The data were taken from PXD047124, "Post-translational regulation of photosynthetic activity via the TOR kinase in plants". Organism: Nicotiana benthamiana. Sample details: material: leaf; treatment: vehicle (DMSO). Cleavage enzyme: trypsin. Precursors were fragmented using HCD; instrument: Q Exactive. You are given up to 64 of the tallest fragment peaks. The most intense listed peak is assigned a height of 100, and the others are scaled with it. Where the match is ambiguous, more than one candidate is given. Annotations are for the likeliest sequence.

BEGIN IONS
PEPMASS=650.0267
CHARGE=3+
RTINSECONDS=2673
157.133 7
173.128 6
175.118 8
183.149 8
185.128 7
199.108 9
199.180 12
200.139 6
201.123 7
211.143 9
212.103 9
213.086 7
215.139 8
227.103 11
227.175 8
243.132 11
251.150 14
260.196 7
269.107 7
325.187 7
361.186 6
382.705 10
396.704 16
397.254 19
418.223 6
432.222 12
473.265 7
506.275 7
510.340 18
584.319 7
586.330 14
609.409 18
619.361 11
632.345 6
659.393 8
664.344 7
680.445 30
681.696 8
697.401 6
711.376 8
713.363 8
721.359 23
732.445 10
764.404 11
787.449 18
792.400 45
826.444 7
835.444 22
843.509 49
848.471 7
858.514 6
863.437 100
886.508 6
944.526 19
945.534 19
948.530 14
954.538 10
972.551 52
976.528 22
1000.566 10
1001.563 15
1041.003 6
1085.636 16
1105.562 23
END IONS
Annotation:
mz,ion
260.196,y2 +LK
397.254,y3 +H
510.340,y4 +L
609.409,y5 +V
680.445,y6 +A
843.509,y7 +Y
972.551,y8 +E
1085.636,y9 +I
664.344,b6
721.359,b7 +G
361.186,b7(2+)
792.400,b8 +A
396.704,b8(2+)
863.437,b9 +A
432.222,b9(2+)
976.528,b10 +I
1105.562,b11 +E
954.538,y8-H2O
764.404,a8
835.444,a9
948.530,a10
157.133,int. AI-CO
185.128,int. AI
215.139,int. IE-CO
243.132,int. IE
251.150,int. LH
Match: TRYSGVGAAIEYAVLHLK (confidence 99%)
PTMs: none | Monoisotopic mass: 1947.0578 Da | Mass error: +0.2 ppm | Matched intensity: 62% | Bond coverage: 11 of 17 | Residues whose order the peaks leave open: T1-V6, L17-K18